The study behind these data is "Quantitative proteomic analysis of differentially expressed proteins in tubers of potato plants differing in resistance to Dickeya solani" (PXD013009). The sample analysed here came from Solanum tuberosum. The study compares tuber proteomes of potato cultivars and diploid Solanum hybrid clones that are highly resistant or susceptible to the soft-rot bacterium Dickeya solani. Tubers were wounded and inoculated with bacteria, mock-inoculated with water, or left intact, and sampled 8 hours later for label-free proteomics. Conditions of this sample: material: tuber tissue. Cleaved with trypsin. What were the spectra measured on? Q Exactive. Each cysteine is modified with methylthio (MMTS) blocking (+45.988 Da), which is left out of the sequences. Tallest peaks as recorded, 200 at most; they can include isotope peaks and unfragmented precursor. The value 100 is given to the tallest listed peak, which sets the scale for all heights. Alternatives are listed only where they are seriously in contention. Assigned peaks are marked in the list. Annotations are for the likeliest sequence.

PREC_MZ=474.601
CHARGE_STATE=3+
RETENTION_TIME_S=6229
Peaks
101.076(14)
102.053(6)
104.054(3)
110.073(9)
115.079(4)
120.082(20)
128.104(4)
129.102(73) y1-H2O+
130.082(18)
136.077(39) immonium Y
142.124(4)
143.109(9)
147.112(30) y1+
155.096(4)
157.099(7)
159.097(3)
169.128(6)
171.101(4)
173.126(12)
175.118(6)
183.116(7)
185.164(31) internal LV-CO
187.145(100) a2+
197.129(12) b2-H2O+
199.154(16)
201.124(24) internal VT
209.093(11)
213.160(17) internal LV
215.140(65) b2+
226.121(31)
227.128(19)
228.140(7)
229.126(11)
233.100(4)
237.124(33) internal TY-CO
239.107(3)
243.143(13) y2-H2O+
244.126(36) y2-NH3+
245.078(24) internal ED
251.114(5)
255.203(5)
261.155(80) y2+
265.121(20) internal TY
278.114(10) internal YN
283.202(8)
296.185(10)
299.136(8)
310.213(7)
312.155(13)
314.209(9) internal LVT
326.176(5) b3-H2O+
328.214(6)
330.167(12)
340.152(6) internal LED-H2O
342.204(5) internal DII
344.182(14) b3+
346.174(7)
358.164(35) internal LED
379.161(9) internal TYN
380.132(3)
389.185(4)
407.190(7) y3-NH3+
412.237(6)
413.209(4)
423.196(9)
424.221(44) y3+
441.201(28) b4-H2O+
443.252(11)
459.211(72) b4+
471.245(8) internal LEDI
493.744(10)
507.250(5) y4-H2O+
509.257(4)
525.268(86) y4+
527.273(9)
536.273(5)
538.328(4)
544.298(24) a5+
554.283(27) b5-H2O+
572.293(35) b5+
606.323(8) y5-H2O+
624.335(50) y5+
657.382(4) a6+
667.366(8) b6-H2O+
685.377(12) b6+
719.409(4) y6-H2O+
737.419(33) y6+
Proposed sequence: TLEDIILVTYNK
Certainty: 0.99
Modifications: none
Chemical formula: C65H108N14O21
Monoisotopic mass: 1420.7813 Da
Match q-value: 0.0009
Precursor neutral mass: 1420.781 Da